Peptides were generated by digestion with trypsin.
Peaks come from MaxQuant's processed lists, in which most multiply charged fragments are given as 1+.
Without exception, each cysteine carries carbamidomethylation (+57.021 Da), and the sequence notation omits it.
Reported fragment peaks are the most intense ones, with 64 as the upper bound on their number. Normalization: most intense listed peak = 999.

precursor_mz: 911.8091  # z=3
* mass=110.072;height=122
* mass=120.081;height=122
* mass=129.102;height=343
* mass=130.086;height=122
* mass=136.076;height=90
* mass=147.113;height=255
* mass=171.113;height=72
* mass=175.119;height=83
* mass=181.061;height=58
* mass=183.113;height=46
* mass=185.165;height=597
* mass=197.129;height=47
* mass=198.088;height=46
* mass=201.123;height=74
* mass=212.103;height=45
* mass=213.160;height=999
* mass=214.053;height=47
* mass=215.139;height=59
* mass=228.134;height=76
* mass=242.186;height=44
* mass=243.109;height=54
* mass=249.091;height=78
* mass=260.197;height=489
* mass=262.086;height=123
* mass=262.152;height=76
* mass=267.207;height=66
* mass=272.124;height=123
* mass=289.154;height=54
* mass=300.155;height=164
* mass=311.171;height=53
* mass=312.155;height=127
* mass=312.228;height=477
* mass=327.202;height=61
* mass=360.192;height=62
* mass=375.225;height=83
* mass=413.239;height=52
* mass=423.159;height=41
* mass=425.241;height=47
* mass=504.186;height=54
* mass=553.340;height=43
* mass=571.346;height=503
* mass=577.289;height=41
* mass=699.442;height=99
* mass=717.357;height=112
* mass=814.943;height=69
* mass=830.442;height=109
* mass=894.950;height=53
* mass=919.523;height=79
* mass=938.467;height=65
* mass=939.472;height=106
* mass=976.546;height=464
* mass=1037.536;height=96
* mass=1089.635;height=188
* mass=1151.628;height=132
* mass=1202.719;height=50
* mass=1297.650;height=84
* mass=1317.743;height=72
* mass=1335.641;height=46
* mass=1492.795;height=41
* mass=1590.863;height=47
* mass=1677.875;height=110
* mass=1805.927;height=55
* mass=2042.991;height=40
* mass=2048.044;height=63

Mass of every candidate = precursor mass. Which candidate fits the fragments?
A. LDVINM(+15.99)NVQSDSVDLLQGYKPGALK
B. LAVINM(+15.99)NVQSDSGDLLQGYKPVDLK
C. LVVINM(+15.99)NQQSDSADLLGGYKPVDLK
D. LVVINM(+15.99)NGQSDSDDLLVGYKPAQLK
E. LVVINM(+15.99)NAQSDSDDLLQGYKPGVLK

Answer: C (LVVINM(+15.99)NQQSDSADLLGGYKPVDLK).

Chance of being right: 0.99
Assignments: 129.10: y1-H2O+; 130.09: y1-NH3+; 136.08: immonium Y; 147.11: y1+; 171.11: int. LG; 185.17: a2+; 197.13: int. PV; 213.16: b2+; 228.13: int. IN; 242.19: y2-H2O+; 243.11: int. NQ; 260.20: y2+; 262.09: int. NM(+15.99); 300.16: int. ADL; 312.16: int. PVD; 312.23: b3+; 327.20: int. VIN; 375.23: y3+; 413.24: int. ADLL; 425.24: int. PVDL; 504.19: int. NM(+15.99)NQ; 553.34: y5-H2O+; 571.35: y5+; 699.44: y6+; 830.44: y16-H2O++; 894.95: y17-NH3++; 919.52: y8+; 976.55: y9+; 1089.64: y10+; 1202.72: y11+; 1317.74: y12+; 1677.88: y16+; 1805.93: y17+; 2048.04: y19+